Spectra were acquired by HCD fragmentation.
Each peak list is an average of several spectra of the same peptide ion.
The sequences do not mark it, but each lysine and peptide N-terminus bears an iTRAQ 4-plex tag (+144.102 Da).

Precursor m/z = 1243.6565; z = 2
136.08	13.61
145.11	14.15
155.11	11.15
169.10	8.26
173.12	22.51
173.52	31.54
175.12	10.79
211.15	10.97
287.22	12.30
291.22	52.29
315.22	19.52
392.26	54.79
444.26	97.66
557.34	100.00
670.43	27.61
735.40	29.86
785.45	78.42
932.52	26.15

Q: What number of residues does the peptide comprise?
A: Length: 19 residues.

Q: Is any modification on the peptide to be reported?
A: No reportable modification.

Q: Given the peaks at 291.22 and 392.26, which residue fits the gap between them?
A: Gap 101.04: threonine (T), residue mass 101.05.

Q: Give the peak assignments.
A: 291.22: y1, 392.26: y2, 735.40: y5, 315.22: b2, 444.26: b3, 557.34: b4, 670.43: b5, 785.45: b6, 932.52: b7, 287.22: a2, 145.11: whole tag

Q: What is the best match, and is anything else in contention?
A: GIELIDFFPSNNFIVEDTK
Confidence: 99%
Alternative assignments: -

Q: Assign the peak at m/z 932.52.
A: The m/z 932.52 peak is b7, meaning the first 7 residues (GIELIDF), charge 1+.

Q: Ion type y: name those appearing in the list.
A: y1, y2 and y5.

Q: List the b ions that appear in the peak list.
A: b2, b3, b4, b5, b6 and b7.